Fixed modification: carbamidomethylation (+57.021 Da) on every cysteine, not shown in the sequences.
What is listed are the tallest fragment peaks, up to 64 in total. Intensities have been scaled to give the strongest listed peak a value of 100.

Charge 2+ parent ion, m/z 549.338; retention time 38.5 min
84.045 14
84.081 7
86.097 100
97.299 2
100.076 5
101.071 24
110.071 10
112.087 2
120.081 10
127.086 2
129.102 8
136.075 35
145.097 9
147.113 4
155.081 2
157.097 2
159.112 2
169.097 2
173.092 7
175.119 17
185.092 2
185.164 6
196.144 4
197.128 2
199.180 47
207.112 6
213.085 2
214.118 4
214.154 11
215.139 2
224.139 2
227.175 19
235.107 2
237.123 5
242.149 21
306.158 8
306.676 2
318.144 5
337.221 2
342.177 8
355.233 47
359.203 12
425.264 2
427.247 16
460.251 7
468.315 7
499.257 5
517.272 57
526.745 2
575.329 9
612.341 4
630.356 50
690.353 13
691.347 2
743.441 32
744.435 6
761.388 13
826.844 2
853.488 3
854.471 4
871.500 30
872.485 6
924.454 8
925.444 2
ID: IIQILGTPSR
Estimated probability: 99%
Competing matches: none
Modifications: none
Calculated monoisotopic mass: 1096.6604 Da
Matched intensity: 71%
Backbone bonds with an ion: 7 of 9
Organism: Toxoplasma gondii
Precursor neutral mass: 1096.661 Da
Order not shown by the fragments: P8-S9
Fragment assignments: [(175.119, "y1"), (359.203, "y3"), (460.251, "y4"), (517.272, "y5"), (630.356, "y6"), (743.441, "y7"), (871.500, "y8"), (227.175, "b2"), (355.233, "b3"), (468.315, "b4"), (342.177, "y3-NH3"), (499.257, "y5-H2O"), (612.341, "y6-H2O"), (306.676, "y6-H2O²⁺"), (853.488, "y8-H2O"), (854.471, "y8-NH3"), (427.247, "y8-H2O²⁺"), (337.221, "b3-H2O"), (199.180, "a2"), (157.097, "internal PS-CO"), (185.092, "internal PS"), (214.154, "internal IQ-CO"), (242.149, "internal IQ"), (84.045, "imm Q-NH3"), (86.097, "imm L/I"), (101.071, "imm Q"), (112.087, "imm R-NH3")]

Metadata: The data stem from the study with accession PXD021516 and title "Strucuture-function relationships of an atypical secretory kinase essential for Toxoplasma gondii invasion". The specimen is from Toxoplasma gondii GT1. The peptides come from proteins digested with trypsin. Instrument: Q Exactive Plus.